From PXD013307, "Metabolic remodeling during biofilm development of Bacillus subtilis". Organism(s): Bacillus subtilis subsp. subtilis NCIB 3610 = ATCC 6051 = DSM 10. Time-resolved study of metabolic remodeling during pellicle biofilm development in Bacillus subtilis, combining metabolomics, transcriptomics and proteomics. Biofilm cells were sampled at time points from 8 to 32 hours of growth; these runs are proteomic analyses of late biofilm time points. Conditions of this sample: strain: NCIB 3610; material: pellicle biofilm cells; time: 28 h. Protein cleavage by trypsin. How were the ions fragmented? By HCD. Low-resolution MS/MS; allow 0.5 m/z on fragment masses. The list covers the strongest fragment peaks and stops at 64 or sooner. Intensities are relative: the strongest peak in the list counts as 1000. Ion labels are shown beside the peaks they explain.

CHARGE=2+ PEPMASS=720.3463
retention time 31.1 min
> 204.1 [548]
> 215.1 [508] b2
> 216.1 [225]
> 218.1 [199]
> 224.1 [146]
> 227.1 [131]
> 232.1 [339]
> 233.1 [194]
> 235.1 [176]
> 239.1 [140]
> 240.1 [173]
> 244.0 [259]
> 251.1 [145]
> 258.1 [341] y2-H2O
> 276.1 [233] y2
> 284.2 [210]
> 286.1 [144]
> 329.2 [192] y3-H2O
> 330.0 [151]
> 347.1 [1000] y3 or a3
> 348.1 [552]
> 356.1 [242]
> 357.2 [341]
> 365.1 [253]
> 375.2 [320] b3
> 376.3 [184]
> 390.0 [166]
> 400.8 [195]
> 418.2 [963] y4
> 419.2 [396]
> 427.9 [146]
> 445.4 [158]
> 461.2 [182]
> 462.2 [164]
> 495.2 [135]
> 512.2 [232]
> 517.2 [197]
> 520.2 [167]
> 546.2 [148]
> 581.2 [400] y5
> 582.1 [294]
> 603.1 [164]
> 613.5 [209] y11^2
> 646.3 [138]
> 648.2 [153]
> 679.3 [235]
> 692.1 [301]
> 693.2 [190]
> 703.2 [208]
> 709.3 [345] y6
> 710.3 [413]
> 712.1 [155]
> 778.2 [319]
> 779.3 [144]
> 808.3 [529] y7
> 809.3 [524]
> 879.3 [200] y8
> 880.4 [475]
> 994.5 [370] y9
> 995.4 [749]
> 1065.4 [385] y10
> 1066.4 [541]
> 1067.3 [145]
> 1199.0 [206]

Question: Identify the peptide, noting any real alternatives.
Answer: TIC(+57.02)ADAVQYAAEK, 0.99

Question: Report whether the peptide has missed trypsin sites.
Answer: No, none.

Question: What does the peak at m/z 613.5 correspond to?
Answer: For m/z 613.5, the assignment is y11^2: the last 11 residues (CADAVQYAAEK), charge 2+.

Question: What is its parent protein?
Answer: Uncharacterized aminotransferase YcbU (ycbU, P42253), residues 287 to 299.

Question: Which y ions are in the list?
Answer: y2, y4, y5, y6, y7, y8, y9, y10 and y11.